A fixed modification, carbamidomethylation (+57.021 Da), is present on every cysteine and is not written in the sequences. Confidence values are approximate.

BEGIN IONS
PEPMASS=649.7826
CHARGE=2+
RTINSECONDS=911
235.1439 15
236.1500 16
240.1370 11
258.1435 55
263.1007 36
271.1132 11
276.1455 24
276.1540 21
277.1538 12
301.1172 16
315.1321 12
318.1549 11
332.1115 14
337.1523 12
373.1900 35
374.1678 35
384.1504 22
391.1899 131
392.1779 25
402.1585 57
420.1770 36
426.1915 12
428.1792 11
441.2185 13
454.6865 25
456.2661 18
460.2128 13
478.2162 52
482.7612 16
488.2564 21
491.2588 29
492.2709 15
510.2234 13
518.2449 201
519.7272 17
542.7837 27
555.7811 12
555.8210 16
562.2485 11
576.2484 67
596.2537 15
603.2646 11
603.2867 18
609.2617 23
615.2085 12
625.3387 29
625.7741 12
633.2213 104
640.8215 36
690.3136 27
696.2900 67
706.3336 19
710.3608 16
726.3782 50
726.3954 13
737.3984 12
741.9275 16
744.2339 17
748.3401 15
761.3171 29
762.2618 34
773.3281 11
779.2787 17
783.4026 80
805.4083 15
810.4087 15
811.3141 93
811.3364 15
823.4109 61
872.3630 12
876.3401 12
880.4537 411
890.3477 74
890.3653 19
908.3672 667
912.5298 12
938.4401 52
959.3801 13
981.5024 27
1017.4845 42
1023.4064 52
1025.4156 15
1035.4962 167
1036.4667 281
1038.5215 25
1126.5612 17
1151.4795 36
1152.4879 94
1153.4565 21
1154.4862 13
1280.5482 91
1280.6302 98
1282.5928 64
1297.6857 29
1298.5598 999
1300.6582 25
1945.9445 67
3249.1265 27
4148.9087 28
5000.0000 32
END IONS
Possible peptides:
#1 FDKPDSM(+15.99)ADEK (confidence 99%)
Mods: oxidation on M7; Molecular formula: C54H83N13O22S; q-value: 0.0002; From protein: Cytochrome c oxidase subunit 4 (EDS130_LOCUS21288, A0A814PLL8); Residues: 168-178; Neutral mass: 1297.551 Da; Order not fixed by the main ion series: M7-A8, E10-K11
Ion assignments: prec 1298.5598 | b8 908.3672 | y9 1036.4667 | b3 391.1899 | int. PDSM(+15.99)AD 633.2213 | y7 811.3141 | y8-18 890.3477 | y10^2 576.2484 | y6 696.2900 | y2-18 258.1435 | b9 1023.4064 | y10 1151.4795 | b2 263.1007 | b3-18 373.1900 | b3-17 374.1678 | b6 690.3136 | b8^2 454.6865 | y5 609.2617 | b4 488.2564 | y2 276.1540 | b8-18 890.3653 | b5 603.2867 | y9-17^2 510.2234

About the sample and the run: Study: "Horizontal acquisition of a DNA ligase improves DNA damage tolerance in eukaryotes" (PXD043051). Sample organism: Adineta vaga. Experimental condition: material: whole animal soluble protein extract. Protein digestion was performed with trypsin. Tandem mass spectra were obtained on timsTOF Pro.